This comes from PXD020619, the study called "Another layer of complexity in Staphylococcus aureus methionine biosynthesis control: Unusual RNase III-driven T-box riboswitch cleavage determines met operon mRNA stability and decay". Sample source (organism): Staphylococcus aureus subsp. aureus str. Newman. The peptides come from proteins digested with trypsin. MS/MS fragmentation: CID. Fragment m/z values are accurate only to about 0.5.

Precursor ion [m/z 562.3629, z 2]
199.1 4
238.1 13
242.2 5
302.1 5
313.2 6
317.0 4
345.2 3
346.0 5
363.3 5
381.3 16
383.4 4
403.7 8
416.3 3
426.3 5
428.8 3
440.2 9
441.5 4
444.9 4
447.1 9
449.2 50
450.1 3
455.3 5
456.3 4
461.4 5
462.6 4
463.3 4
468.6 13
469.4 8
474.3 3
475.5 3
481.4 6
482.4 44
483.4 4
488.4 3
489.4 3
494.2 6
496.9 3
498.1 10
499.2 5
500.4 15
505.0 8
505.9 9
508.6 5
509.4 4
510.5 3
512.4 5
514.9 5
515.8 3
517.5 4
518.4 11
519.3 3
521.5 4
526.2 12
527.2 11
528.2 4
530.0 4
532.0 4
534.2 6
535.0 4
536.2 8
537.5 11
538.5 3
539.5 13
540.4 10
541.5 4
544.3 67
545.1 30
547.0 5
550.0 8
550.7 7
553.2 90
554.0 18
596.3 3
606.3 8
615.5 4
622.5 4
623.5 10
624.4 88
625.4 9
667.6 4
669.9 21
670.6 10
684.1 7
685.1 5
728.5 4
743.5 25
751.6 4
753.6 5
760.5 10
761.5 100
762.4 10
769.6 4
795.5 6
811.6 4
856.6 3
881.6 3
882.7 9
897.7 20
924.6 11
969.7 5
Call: LLK(+8)HPTIASK(+8), almost certain
Modifications: a heavy SILAC label on K3 and a heavy SILAC label on K10
Molecular formula: C39[13C]12H90N10[15N]4O13
Calculated monoisotopic mass: 1122.7096 Da
Cleavages seen: 8 of 9
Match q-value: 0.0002
Taxon: Staphylococcus aureus
Measured neutral mass: 1122.711 Da
Residues the ladder does not order: P5-T6
Peak assignments:
  242.2 y2
  313.2 y3
  426.3 y4
  624.4 y6
  761.5 y7
  381.3 y7^2
  897.7 y8
  449.2 y8^2
  505.9 y9^2
  363.3 b3
  500.4 b4
  811.6 b7
  882.7 b8
  969.7 b9
  606.3 y6-H2O
  743.5 y7-H2O
  345.2 b3-H2O
  482.4 b4-H2O
  553.2 prec-H2O^2
  625.4 y6+i
  762.4 y7+i